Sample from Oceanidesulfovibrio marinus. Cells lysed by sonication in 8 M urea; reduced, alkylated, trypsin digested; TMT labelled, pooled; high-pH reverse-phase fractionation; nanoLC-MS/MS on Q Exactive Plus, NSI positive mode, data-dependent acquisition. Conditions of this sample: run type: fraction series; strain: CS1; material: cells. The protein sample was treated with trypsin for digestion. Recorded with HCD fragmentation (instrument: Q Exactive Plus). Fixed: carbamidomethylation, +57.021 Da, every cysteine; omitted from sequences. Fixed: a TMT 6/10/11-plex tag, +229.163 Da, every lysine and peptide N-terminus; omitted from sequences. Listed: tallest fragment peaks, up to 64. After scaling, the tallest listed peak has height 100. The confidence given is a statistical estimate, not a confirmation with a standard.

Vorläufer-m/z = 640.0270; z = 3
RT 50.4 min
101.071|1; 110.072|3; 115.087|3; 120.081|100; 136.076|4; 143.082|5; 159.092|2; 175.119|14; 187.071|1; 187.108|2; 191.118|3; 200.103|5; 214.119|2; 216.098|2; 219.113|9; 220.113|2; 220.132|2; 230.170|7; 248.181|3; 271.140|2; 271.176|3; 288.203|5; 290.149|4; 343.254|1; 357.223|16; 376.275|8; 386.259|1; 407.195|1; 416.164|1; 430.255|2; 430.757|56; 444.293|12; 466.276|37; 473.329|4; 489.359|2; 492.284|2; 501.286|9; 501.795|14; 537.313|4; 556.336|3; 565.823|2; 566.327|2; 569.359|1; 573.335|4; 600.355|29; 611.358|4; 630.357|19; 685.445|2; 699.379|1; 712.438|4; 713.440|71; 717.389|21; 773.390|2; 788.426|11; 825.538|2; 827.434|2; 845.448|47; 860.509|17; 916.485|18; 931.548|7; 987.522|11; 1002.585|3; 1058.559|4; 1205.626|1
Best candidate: GVDVIFAAAGASGEGVIR
Confidence: 0.99
Runners-up: nothing close
Calculated monoisotopic mass: 1917.0523 Da
Precursor error: +3.6 ppm
Matched intensity: 71%
Bond coverage: 15 of 17
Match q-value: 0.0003
Order not fixed by the main ion series: G1-V2, G15-V16
Ions assigned:
175.119  y1+
288.203  y2+
444.293  y4+
573.335  y5+
630.357  y6+
717.389  y7+
788.426  y8+
845.448  y9+
916.485  y10+
987.522  y11+
1058.559  y12+
1205.626  y13+
386.259  b2+
501.286  b3+
600.355  b4+
713.440  b5+
860.509  b6+
931.548  b7+
1002.585  b8+
271.176  y2-NH3+
699.379  y7-H2O+
827.434  y9-H2O+
685.445  a5+
115.087  internal AA-CO
143.082  internal AA
187.071  internal GE
191.118  internal FA-CO
200.103  internal AAG
214.119  internal AAA
216.098  internal GAS
219.113  internal FA
271.140  internal AAAG
290.149  internal FAA
120.081  F immonium
230.170  cleaved tag